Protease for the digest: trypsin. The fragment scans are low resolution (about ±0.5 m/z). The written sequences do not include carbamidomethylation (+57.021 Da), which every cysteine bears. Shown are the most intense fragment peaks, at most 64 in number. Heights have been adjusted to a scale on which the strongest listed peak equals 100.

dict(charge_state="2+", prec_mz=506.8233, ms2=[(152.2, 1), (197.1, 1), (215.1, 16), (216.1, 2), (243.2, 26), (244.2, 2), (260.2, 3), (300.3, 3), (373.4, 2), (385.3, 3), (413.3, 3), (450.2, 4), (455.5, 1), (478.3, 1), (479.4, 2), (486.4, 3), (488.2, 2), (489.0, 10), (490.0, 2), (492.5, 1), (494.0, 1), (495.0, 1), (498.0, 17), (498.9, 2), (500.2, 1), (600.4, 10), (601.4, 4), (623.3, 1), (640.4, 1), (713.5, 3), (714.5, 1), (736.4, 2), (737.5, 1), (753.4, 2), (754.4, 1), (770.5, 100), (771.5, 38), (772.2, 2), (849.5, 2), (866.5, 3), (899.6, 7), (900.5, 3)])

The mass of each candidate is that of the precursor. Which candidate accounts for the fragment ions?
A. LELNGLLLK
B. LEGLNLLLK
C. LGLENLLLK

B, which is LEGLNLLLK. Matched ions (b and y): 11 for A, 15 for B and 11 for C.

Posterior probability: 0.99
Interpreted peaks: 215.1 is a(2); 243.2 is b(2); 260.2 is y(2); 300.3 is b(3); 373.4 is y(3); 385.3 is a(4); 413.3 is b(4); 486.4 is y(4); 498.0 is prec-H2O^2+; 600.4 is y(5); 601.4 is y(5) M+1; 640.4 is b(6); 713.5 is y(6); 714.5 is y(6) M+1; 736.4 is b(7)-NH3; 737.5 is b(7)-NH3 M+1; 753.4 is b(7); 754.4 is b(7) M+1; 770.5 is y(7); 771.5 is y(7) M+1; 866.5 is b(8); 899.6 is y(8); 900.5 is y(8) M+1